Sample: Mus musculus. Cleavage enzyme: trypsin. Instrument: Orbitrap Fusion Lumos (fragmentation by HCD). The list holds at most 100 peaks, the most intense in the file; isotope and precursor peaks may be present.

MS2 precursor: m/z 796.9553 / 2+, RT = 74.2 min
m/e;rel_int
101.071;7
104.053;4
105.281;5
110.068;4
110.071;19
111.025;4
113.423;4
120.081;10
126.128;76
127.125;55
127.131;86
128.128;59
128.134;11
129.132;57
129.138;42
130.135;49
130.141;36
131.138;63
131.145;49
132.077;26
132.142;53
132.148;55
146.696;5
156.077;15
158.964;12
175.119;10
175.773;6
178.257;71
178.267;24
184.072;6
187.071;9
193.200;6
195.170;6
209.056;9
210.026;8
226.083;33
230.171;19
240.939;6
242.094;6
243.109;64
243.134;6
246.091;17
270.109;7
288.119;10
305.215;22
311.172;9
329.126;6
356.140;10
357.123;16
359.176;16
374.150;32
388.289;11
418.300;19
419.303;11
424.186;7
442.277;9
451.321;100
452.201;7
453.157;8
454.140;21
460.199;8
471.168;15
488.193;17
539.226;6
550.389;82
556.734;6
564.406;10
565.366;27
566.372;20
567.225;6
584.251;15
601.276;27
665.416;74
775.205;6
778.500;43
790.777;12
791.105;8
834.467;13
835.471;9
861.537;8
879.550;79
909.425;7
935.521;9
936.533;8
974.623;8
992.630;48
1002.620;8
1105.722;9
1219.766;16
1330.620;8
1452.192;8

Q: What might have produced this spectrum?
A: NQMNLLTLDVK[TMTpro] (confident)

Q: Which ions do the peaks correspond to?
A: 451.321 y1, 127.131 reporter ion, 550.389 y2, 879.550 y5, 126.128 reporter ion, 665.416 y3, 243.109 b2, 131.138 reporter ion, 128.128 reporter ion, 129.132 reporter ion, 132.148 reporter ion, 127.125 reporter ion, 132.142 reporter ion, 130.135 reporter ion, 131.145 reporter ion, 992.630 y6, 778.500 y4, 129.138 reporter ion, 130.141 reporter ion, 226.083 b2-NH3, 374.150 b3, 601.276 b5, 305.215 whole tag, 488.193 b4, 246.091 internal MN, 357.123 b3-NH3, 359.176 internal MNL, 1219.766 y8, 584.251 b5-NH3, 471.168 b4-NH3, 128.134 reporter ion, 356.140 b3-H2O, 1105.722 y7, 861.537 y5-H2O, 974.623 y6-H2O, 460.199 a4, 101.071 immonium Q, 104.053 immonium M

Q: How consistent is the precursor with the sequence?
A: The computed m/z is 796.9537; the error is therefore +2.0 ppm.